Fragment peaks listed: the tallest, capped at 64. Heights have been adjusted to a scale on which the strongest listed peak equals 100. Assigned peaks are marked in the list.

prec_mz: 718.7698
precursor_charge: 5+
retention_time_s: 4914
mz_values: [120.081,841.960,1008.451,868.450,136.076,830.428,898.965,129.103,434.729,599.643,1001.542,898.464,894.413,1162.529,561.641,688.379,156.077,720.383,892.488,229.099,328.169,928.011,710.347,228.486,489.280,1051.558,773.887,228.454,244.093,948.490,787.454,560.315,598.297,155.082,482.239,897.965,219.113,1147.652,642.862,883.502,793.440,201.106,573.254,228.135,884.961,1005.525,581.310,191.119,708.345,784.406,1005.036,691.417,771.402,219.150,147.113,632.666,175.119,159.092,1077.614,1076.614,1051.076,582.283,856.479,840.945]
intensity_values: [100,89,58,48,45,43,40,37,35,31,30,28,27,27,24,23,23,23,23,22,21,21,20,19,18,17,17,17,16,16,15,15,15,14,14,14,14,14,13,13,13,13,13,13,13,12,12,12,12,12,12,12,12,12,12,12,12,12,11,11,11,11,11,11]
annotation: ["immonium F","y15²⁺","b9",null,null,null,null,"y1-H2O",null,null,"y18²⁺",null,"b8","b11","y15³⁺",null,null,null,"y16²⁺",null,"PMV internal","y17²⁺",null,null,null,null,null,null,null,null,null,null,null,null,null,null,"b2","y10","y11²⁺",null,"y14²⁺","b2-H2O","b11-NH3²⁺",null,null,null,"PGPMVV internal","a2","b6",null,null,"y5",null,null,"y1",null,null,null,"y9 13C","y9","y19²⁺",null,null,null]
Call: AFDRAFADNPGPMVVFATPGMLHAGQSLQIFRK [high, 99%]
Chemical formula: C163H249N45O43S2
Theoretical neutral mass: 3588.8122 Da
Error: +0.1 ppm
Matched intensity: 46%
Cleavages seen: 16 of 32
Protein: Integrator complex subunit 11 (INTS11, Q5TA45)
Location: 307-339
Observed mass: 3588.813 Da

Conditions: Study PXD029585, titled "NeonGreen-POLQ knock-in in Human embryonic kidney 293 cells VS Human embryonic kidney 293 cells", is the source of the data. The sample was sourced from Homo sapiens. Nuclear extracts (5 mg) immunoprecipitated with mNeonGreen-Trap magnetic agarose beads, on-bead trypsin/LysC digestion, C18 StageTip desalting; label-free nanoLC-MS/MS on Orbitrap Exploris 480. Sample conditions: strain: HEK-293T; material: nuclear extract; extract: mNeonGreen-Trap immunoprecipitation. Enzymatic digestion was performed using trypsin. Run on Orbitrap Exploris 480, fragmented with HCD.